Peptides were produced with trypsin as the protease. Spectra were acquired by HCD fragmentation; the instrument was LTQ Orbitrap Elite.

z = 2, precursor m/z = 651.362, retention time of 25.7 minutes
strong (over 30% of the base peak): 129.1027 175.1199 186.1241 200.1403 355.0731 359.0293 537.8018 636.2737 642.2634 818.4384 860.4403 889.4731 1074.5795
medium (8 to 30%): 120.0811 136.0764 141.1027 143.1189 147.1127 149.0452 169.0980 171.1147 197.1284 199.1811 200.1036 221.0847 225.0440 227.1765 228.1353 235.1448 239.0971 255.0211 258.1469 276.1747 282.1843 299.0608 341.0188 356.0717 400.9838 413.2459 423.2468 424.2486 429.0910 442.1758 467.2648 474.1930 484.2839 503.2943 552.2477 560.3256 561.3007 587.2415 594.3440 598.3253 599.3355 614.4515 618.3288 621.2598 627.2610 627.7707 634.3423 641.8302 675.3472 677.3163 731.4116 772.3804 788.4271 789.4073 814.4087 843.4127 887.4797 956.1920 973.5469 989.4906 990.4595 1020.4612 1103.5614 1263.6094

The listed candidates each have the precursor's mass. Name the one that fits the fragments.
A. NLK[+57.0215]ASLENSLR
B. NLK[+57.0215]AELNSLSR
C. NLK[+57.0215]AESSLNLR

NLK[+57.0215]ASLENSLR, option A.

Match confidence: 90%
Fragment assignments: 175.1199 y1 | 618.3288 y5 | 731.4116 y6 | 818.4384 y7 | 889.4731 y8 | 1074.5795 y9 | 537.8018 y9(2+) | 594.3440 y10(2+) | 228.1353 b2 | 413.2459 b3 | 484.2839 b4 | 467.2648 b4-NH3 | 200.1403 a2